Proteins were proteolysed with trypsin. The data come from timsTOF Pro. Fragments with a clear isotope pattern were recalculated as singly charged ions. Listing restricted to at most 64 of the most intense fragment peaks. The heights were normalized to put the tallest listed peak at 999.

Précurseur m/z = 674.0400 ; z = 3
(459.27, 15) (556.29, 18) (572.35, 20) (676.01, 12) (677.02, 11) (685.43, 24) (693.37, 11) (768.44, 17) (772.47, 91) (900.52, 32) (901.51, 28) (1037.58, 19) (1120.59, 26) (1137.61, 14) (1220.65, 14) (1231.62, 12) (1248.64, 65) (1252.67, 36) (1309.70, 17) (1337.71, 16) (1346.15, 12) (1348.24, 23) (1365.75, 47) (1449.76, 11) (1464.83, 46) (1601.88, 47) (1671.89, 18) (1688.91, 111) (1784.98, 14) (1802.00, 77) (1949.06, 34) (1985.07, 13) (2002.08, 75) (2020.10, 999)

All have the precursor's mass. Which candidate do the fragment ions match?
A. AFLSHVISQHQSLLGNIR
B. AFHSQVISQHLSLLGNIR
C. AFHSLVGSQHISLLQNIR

Answer: A (AFLSHVISQHQSLLGNIR). b and y ions with a match: 18 for A, 8 for B and 6 for C.

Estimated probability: 0.99
Annotated peaks: 459.27 (y4+), 556.29 (b5+), 572.35 (y5+), 685.43 (y6+), 768.44 (b7+), 772.47 (y7+), 900.52 (y8+), 901.51 (y16++), 1037.58 (y9+), 1120.59 (b10+), 1220.65 (a11+), 1231.62 (b11-NH3+), 1248.64 (b11+), 1252.67 (y11+), 1365.75 (y12+), 1464.83 (y13+), 1601.88 (y14+), 1671.89 (y15-NH3+), 1688.91 (y15+), 1784.98 (y16-NH3+), 1802.00 (y16+), 1949.06 (y17+), 2020.10 (parent+)